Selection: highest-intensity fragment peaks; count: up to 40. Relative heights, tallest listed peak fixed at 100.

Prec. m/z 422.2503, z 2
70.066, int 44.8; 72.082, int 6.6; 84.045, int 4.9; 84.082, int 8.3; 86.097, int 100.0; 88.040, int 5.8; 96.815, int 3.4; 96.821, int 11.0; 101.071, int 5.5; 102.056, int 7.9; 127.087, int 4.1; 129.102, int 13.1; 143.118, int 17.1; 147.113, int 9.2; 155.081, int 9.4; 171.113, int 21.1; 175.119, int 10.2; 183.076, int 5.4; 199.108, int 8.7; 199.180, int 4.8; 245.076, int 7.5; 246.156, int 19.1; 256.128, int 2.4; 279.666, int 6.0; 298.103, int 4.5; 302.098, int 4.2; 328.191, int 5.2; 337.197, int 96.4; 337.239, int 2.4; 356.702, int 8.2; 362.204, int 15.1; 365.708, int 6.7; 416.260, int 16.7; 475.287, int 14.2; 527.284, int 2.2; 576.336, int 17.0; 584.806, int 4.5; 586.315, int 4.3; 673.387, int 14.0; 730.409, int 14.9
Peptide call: LGPTISQK
Reliability: confident
Mods: none | Chemical formula: C37H66N10O12 | Theoretical neutral mass: 842.4862 Da | Error: -0.1 ppm | Share of listed intensity explained: 79% | Bonds covered: 6 of 7 | Precursor neutral mass: 842.486 Da | Specificity: one end was not made by the enzyme | Order taken from the database: S6-Q7
Fragment matches: L/I immonium (86.097), y6++ (337.197), P immonium (70.066), b2 (171.113), a2 (143.118), y5 (576.336), y3 (362.204), y7 (730.409), y4 (475.287), y6 (673.387), y1-H2O (129.102), GP internal (155.081), y1 (147.113), PT internal (199.108), K-NH3 immonium (84.082), y7-H2O++ (356.702), y7++ (365.708), y5-H2O++ (279.666), Q immonium (101.071), y6-H2O++ (328.191), Q-NH3 immonium (84.045), GP-CO internal (127.087), GPT internal (256.128), PTISQ internal (527.284)

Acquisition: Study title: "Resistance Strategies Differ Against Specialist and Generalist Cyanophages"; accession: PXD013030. Sample conditions: organism: Synechococcus; treatment: uninfected. Protease: trypsin. For these measurements the instrument was Q Exactive and fragmentation was done by HCD.